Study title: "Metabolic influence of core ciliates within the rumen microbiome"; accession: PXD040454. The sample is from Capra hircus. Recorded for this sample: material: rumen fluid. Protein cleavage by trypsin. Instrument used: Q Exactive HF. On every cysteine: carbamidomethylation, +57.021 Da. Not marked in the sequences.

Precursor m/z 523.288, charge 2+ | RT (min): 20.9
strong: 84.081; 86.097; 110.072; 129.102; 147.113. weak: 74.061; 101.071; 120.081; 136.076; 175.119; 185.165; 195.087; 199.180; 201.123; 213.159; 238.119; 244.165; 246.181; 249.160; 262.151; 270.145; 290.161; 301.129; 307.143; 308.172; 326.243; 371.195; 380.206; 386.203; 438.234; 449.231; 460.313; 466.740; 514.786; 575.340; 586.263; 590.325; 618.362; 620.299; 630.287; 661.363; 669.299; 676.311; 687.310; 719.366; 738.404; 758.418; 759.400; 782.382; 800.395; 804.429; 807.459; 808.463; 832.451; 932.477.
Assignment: LGHYDTLVK
Confidence: confident, 99%
Modifications: none
Elemental formula: C48H76N12O14
Matched intensity: 79%
Bond coverage: 8 of 8
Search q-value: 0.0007
Species: Capra hircus
Measured neutral mass: 1044.561 Da
Annotation:
147.113 y1
246.181 y2
460.313 y4
575.340 y5
738.404 y6
438.234 y7(2+)
932.477 y8
466.740 y8(2+)
308.172 b3
586.263 b5
687.310 b6
800.395 b7
129.102 y1-H2O
290.161 b3-H2O
669.299 b6-H2O
782.382 b7-H2O
185.165 int LV-CO
195.087 int GH
213.159 int LV
301.129 int HY
74.061 immonium T
84.081 immonium K-NH3
86.097 immonium L/I
110.072 immonium H
136.076 immonium Y